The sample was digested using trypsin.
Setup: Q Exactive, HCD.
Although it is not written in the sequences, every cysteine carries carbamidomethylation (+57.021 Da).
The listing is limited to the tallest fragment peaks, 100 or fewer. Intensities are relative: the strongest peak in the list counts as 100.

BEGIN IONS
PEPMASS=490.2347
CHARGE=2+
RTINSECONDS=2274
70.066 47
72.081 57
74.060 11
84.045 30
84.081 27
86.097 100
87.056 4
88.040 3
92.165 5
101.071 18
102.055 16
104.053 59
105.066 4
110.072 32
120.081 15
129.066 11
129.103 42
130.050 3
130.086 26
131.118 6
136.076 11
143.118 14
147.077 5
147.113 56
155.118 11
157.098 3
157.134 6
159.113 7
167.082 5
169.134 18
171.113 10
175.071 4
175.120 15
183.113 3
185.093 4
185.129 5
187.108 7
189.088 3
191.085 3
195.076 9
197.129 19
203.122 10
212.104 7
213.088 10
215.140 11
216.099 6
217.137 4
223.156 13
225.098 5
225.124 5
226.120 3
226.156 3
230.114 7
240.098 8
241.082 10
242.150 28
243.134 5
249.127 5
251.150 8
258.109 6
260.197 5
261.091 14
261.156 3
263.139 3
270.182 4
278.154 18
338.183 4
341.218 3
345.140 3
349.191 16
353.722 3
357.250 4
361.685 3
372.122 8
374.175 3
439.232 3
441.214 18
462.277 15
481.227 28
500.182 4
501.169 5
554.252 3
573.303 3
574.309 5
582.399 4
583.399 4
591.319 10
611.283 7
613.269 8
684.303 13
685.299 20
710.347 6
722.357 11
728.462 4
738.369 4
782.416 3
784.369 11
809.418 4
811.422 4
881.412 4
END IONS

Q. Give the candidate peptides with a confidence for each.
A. QEMELAMK, 99%

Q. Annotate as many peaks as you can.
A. imm. E-H2O at 84.045 | imm. K-NH3 at 84.081 | imm. L/I at 86.097 | a1 at 101.071 | imm. E at 102.055 | imm. M at 104.053 | y1-H2O at 129.103 | y1-NH3 at 130.086 | y1 at 147.113 | a2 at 230.114 | b2-H2O at 240.098 | b2-NH3 at 241.082 | b2 at 258.109 | y2 at 278.154 | y3 at 349.191 | y6++ at 361.685 | b3-NH3 at 372.122 | int MEL at 374.175 | y4 at 462.277 | precursor-H2O++ at 481.227 | b4-H2O at 500.182 | b4-NH3 at 501.169 | y5-H2O at 573.303 | y5 at 591.319 | b5-H2O at 613.269 | b6-H2O at 684.303 | y6 at 722.357
Likely co-fragmented peptide: GIVVYTGDR, charge 2, m/z 490.26; its peaks: b2 at 171.113 | y1 at 175.120 | b3 at 270.182 | y5 at 611.283 | y6 at 710.347 | y7 at 809.418